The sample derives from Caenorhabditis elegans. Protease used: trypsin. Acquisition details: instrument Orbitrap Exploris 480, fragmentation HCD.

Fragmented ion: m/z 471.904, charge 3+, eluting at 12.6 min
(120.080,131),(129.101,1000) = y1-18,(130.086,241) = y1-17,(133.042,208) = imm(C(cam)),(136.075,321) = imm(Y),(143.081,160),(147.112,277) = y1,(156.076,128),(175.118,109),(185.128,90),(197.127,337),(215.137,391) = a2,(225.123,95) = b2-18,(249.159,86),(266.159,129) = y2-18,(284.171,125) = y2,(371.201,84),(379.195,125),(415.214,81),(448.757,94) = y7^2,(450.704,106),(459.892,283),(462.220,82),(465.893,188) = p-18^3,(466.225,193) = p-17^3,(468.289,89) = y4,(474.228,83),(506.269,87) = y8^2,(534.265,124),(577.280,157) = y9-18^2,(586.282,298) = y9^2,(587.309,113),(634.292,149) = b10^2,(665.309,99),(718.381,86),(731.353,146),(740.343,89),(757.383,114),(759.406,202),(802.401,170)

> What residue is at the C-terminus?
Lysine (K)

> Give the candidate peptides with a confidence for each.
ELC[+57.0215]DKYHAIHK (confidence 0.99)

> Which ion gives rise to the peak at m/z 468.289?
m/z 468.289 is labelled y4, which refers to the last 4 residues (AIHK), charge 1+.

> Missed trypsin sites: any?
Missed sites: 1, after K5.